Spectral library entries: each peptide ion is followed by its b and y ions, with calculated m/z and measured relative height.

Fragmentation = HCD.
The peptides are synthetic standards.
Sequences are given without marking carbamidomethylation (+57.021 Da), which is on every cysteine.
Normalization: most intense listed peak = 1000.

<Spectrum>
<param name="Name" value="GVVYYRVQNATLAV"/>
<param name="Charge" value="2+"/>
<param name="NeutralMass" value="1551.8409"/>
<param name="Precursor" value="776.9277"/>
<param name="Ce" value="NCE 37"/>
<mz>118.0863 157.0972 189.1234 256.1656 302.2074 403.2551 419.2289 540.2853 575.8038 582.2922 626.3276 738.3933 837.4617 965.5203 971.5632 1079.5632 1134.6266 1150.6003 1251.6481 1297.6899 1364.7321 1396.7583 1435.7692</mz>
<height>350 750 790 1000 60 20 140 90 70 210 30 400 210 460 90 310 200 270 560 210 100 50 20</height>
<annotation>"y1" "b2" "y2" "b3" "y3" "y4" "b4" "b9(2+)" "b10(2+)" "b5" "b11(2+)" "b6" "b7" "b8" "y9" "b9" "y10" "b10" "b11" "y11" "b12" "y12" "b13"</annotation>
</Spectrum>

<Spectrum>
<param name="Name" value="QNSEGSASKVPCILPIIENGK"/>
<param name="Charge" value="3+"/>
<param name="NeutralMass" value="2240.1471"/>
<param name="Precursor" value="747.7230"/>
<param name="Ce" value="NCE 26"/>
<mz>147.1128 204.1343 243.1088 318.1772 330.1408 385.7240 442.2660 447.2198 459.1834 560.3038 623.2800 627.3497 676.8840 679.8221 736.3641 770.4407 784.4474 863.4820 883.5247 891.9927 956.5140 988.4694 996.6088 1000.0301 1057.0515 1156.6394 1253.6923</mz>
<height>70 40 130 50 50 230 50 80 30 70 50 590 60 40 130 1000 50 80 220 200 110 140 90 260 30 60 400</height>
<annotation>"y1" "y2" "b2" "y3" "b3" "y7(2+)" "y8(2+)" "y4" "b4" "y5" "b12(2+)" "y11(2+)" "y12(2+)" "b13(2+)" "b14(2+)" "y7" "y14(2+)" "y16(2+)" "y8" "y17(2+)" "y18(2+)" "b10" "y9" "y19(2+)" "y20(2+)" "y10" "y11"</annotation>
</Spectrum>

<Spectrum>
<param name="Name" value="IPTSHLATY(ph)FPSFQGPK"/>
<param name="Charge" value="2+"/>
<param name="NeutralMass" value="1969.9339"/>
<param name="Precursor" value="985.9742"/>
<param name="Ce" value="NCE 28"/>
<mz>244.1656 301.1870 536.2827 649.3668 720.4039 760.3988 786.8660 830.3820 907.4672 929.4322 1150.4969 1211.5497 1251.5446 1322.5817 1435.6658 1670.7615</mz>
<height>190 510 500 550 170 450 430 150 220 750 140 120 420 1000 640 140</height>
<annotation>"y2" "y3" "b5" "b6" "b7" "y7" "y13(2+)" "y14(2+)" "y8" "y16(2+)" "y9" "b10" "y10" "y11" "y12" "b14"</annotation>
</Spectrum>

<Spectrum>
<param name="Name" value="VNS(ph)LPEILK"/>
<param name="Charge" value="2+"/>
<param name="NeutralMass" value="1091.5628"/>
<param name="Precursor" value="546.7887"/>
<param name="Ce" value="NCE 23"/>
<mz>147.1128 214.1186 260.1969 373.2809 381.1170 494.2010 497.2545 502.3235 599.3763 712.4603 720.2964 833.3804 879.4587 946.4645 993.5016</mz>
<height>130 370 160 50 110 40 540 40 1000 150 20 20 470 20 190</height>
<annotation>"y1" "b2" "y2" "y3" "b3" "b4" "y8(2+)" "y4" "y5" "y6" "b6" "b7" "y7" "b8" "y8"</annotation>
</Spectrum>

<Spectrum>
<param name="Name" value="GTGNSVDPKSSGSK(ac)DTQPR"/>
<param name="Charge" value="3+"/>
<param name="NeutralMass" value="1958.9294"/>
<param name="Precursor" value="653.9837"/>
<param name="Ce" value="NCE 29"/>
<mz>159.0764 272.1717 330.1408 393.7089 400.2303 417.1729 437.2249 501.2780 616.3049 616.8151 631.2682 665.3415 722.8550 772.3892 786.4105 815.9052 872.9266 873.4424 893.4161 901.4374 930.4639 1017.4960 1104.5280</mz>
<height>80 80 30 30 20 20 10 90 110 40 20 1000 180 130 30 190 60 60 50 190 50 50 110</height>
<annotation>"b2" "y2" "b4" "y6(2+)" "y3" "b5" "y7(2+)" "y4" "y5" "y11(2+)" "b7" "y12(2+)" "y13(2+)" "y14(2+)" "y6" "y15(2+)" "y16(2+)" "y7" "b18(2+)" "y17(2+)" "y8" "y9" "y10"</annotation>
</Spectrum>

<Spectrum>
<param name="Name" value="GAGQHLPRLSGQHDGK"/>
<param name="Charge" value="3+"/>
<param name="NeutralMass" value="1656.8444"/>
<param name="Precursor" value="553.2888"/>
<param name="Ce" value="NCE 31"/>
<mz>129.0659 147.1128 186.0873 204.1343 319.1612 451.2048 456.2201 547.7887 564.2889 601.8231 604.3307 641.3002 672.8602 727.8660 736.8895 756.3767 765.4002 1094.5702 1202.6389</mz>
<height>316 579 316 895 211 263 53 1000 421 211 737 53 1000 790 53 368 842 158 105</height>
<annotation>"b2" "y1" "b3" "y2" "y3" "b5" "y4" "y10(2+)" "b6" "b12(2+)" "y11(2+)" "y6" "y12(2+)" "b14(2+)" "y13(2+)" "b15(2+)" "y14(2+)" "y10" "b12"</annotation>
</Spectrum>

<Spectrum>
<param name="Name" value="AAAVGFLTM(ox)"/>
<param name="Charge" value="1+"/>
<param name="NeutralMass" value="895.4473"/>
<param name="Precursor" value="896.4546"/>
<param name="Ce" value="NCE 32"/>
<mz>143.0815 166.0532 214.1186 267.1009 313.1870 370.2085 380.1850 517.2769 527.2534 584.2748 630.3610 683.3433 731.4086 754.3804</mz>
<height>60 350 310 1000 120 220 360 340 110 80 50 100 40 20</height>
<annotation>"b2" "y1" "b3" "y2" "b4" "b5" "y3" "b6" "y4" "y5" "b7" "y6" "b8" "y7"</annotation>
</Spectrum>

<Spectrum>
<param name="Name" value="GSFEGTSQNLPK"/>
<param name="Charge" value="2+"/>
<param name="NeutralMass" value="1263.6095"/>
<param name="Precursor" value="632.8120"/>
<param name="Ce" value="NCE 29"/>
<mz>145.0608 147.1128 244.1656 292.1292 357.2496 421.1718 471.2926 560.7853 579.2409 599.3511 686.3832 787.4308 844.4523 973.4949 1021.4585 1120.5634</mz>
<height>30 80 650 100 60 60 80 70 20 60 310 210 1000 390 50 40</height>
<annotation>"b2" "y1" "y2" "b3" "y3" "b4" "y4" "y10(2+)" "b6" "y5" "y6" "y7" "y8" "y9" "b10" "y10"</annotation>
</Spectrum>

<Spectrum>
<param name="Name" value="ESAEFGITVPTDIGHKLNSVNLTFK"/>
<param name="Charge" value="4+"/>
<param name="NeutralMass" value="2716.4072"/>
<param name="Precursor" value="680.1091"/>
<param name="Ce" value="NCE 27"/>
<mz>147.1128 217.0819 288.1190 294.1812 395.2289 417.1616 518.2953 564.2300 595.3282 621.2515 622.3559 628.3510 662.0336 679.3830 699.7283 718.7354 734.3356 735.9250 767.7582 793.4385 834.4515 835.3832 843.9623 892.4887 922.4993 942.0229 992.5468 1035.5834 1077.5995</mz>
<height>10 20 20 10 10 20 10 20 460 30 10 50 50 110 20 60 20 40 60 40 20 30 30 1000 10 80 160 20 20</height>
<annotation>"y1" "b2" "b3" "y2" "y3" "b4" "y9(2+)" "b5" "y16(3+)" "b6" "y5" "y17(3+)" "y18(3+)" "y12(2+)" "y19(3+)" "y20(3+)" "b7" "y13(2+)" "y21(3+)" "y14(2+)" "y23(3+)" "b8" "y15(2+)" "y16(2+)" "y8" "y17(2+)" "y18(2+)" "y9" "y20(2+)"</annotation>
</Spectrum>

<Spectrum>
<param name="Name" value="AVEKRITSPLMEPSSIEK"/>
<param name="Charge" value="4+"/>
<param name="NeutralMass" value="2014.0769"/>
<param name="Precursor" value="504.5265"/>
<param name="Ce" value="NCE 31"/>
<mz>147.1128 171.1128 276.1554 300.1554 330.6818 389.2395 443.2613 476.2715 491.7876 548.3297 563.3035 613.8499 660.3563 678.3712 789.3989 885.5153 1095.6521</mz>
<height>539 154 103 26 667 51 256 154 231 1000 308 333 897 103 77 26 26</height>
<annotation>"y1" "b2" "y2" "b3" "y6(2+)" "y3" "b8(2+)" "y4" "b9(2+)" "b10(2+)" "y5" "b11(2+)" "y6" "b12(2+)" "y7" "b8" "b10"</annotation>
</Spectrum>